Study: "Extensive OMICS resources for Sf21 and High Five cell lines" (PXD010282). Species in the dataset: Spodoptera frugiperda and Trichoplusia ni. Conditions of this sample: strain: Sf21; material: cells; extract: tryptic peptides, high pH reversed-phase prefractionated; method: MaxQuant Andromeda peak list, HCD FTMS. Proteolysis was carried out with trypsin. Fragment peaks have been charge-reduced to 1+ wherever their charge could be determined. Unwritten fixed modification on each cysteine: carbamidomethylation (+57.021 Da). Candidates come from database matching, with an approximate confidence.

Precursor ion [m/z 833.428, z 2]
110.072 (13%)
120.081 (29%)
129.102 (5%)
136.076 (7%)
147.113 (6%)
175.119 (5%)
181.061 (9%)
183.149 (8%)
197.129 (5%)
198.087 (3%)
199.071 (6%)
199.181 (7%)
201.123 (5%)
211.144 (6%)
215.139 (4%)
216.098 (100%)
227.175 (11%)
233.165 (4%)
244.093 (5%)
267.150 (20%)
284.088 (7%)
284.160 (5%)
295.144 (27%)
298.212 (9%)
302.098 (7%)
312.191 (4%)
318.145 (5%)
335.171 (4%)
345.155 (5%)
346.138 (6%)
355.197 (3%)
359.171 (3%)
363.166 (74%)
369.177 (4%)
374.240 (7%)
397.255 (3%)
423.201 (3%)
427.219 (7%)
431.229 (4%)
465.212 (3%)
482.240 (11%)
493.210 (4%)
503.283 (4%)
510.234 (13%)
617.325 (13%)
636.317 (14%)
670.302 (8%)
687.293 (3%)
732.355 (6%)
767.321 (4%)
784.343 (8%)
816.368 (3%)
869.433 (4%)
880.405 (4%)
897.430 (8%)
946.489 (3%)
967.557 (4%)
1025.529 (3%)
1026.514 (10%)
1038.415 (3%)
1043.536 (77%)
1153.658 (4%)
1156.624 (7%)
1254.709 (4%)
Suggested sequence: SQFFIPITDNENLK
Match confidence: confident
Modified residues: none; Calculated mass: 1664.8410 Da; Bond coverage: 10 of 13; Precursor neutral mass: 1664.841 Da
Matched peaks: 120.081 is immonium F; 129.102 is y1-H2O; 147.113 is y1; 183.149 is int. IP-CO; 197.129 is int. IT-H2O; 198.087 is b2-H2O; 199.071 is b2-NH3; 211.144 is int. IP; 215.139 is int. IT; 216.098 is b2; 244.093 is int. NE; 267.150 is int. FF-CO; 295.144 is int. FF; 312.191 is int. PIT; 335.171 is a3; 345.155 is b3-H2O; 346.138 is b3-NH3; 363.166 is b3; 374.240 is y3; 423.201 is int. QFF; 427.219 is int. PITD; 482.240 is a4; 493.210 is b4-NH3; 503.283 is y4; 510.234 is b4; 617.325 is y5; 670.302 is int. PITDNE; 732.355 is y6; 816.368 is y7-NH3; 946.489 is y8; 1025.529 is y9-H2O; 1026.514 is y9-NH3; 1043.536 is y9; 1156.624 is y10